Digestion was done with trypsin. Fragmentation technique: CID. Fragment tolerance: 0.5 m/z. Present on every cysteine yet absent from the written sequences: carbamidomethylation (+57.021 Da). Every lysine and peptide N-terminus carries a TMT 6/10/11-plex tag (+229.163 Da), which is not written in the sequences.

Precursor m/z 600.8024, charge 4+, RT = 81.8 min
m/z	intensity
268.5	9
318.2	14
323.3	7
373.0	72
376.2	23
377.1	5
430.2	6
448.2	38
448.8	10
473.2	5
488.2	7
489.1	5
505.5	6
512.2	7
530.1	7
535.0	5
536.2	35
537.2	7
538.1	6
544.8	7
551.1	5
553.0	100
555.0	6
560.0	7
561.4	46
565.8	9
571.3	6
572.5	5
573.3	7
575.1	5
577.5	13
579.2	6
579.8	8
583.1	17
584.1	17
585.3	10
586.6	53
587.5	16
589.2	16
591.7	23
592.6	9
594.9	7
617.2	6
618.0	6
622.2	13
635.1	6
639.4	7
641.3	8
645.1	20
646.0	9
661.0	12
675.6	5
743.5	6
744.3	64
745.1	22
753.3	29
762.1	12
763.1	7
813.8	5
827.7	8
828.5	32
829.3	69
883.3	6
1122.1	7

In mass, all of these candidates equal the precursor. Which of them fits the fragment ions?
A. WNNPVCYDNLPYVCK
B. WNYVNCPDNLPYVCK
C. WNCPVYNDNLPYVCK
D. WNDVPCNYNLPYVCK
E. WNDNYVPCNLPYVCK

The answer is WNDVPCNYNLPYVCK, option D.

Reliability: 99%
Peak identities:
y11(2+) 829.3
b4 744.3
y7(2+) 561.4
y5(2+) 448.2
y2 536.2
b10(2+) 753.3
y1 376.2
b4+i 745.1
b3 645.1
y3(2+) 318.2
y2(2+) 268.5
b3+i 646.0
b2-H2O 512.2
b2 530.1
y2+i 537.2
y3 635.1
y1+i 377.1